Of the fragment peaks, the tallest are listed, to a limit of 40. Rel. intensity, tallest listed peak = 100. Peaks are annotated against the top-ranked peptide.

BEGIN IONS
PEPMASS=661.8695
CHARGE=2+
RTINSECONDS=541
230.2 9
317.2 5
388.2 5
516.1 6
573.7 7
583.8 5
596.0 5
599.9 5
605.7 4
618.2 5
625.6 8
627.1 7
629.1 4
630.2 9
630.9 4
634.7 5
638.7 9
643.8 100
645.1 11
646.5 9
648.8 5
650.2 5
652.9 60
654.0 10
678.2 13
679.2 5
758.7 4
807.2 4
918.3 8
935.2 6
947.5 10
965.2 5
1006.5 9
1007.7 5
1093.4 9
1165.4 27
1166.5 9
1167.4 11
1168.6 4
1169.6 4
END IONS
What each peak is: precursor-H2O^2+ = 652.9; y4 = 678.2; b4 = 645.1; b7 = 947.5; y7 = 1006.5; y6-NH3 = 918.3; b4-H2O = 627.1; b3 = 516.1; y6 = 935.2; y4 isotope = 679.2; b2 = 388.2; b1 = 317.2; y5 = 807.2
Peptide candidates:
- [TMT6plex]-SAQESSQK[TMT6plex], 0.95
Theoretical neutral mass: 1321.7243 Da
Precursor error: +0.1 ppm
Bond coverage: 5 of 7
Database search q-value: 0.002
From protein: Myomegalin (Pde4dip, Q80YT7)
Protein positions: 271-278
Protein's organism: Mus musculus
Stretches of unproven order: S5-Q7

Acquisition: Species listed for the study: Homo sapiens and Mus musculus. Conditions of this sample: material: hippocampus; tmt channels: Ubqln2 knockout and wild type littermates mixed; method: TMT10-plex SPS-MS3, Orbitrap Fusion; fraction: 10. Proteins were proteolysed with trypsin. Fragment ions were generated by CID. The fragment scans are low resolution (about ±0.5 m/z).